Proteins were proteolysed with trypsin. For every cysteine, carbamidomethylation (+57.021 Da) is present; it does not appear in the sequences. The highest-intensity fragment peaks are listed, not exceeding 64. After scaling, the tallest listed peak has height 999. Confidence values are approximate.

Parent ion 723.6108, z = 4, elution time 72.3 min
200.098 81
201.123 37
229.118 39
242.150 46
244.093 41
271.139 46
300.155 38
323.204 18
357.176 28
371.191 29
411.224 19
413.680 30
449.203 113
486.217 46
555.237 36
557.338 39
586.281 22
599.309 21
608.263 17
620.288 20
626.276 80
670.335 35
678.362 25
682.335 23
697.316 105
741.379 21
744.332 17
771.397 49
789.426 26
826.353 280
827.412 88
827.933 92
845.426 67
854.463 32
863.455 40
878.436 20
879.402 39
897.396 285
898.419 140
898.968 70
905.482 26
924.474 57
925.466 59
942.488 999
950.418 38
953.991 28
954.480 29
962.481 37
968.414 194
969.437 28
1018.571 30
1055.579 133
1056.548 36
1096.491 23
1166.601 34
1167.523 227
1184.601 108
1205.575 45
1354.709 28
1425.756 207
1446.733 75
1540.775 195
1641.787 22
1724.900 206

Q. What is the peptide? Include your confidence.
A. [Gln->pyro-Glu]-QAEKDAAEAAQAALDAGLELPPKEETNK
Confidence: 99%
Other candidates: none in contention

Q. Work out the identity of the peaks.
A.
m/z 620.288: y5
m/z 845.426: y7
m/z 942.488: y8
m/z 1055.579: y9
m/z 1184.601: y10
m/z 1354.709: y12
m/z 1425.756: y13
m/z 1540.775: y14
m/z 1724.900: y16
m/z 599.309: y17^3
m/z 555.237: b5
m/z 626.276: b6
m/z 697.316: b7
m/z 826.353: b8
m/z 413.680: b8^2
m/z 897.396: b9
m/z 449.203: b9^2
m/z 968.414: b10
m/z 1096.491: b11
m/z 1167.523: b12
m/z 827.412: y7-H2O
m/z 924.474: y8-H2O
m/z 925.466: y8-NH3
m/z 1166.601: y10-H2O
m/z 953.991: y18-NH3^2
m/z 608.263: b6-H2O
m/z 950.418: b10-H2O
m/z 201.123: internal LD-CO
m/z 229.118: internal LD
m/z 242.150: internal AGL
m/z 244.093: internal DAG
m/z 271.139: internal AAQ
m/z 300.155: internal ALD
m/z 323.204: internal PPK
m/z 357.176: internal LDAG
m/z 371.191: internal AALD
m/z 682.335: internal PPKEET

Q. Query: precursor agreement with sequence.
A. The mass error is -1.9 ppm, as the calculated m/z is 723.6122.

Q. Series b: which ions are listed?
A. b5, b6, b7, b8, b9, b10, b11 and b12.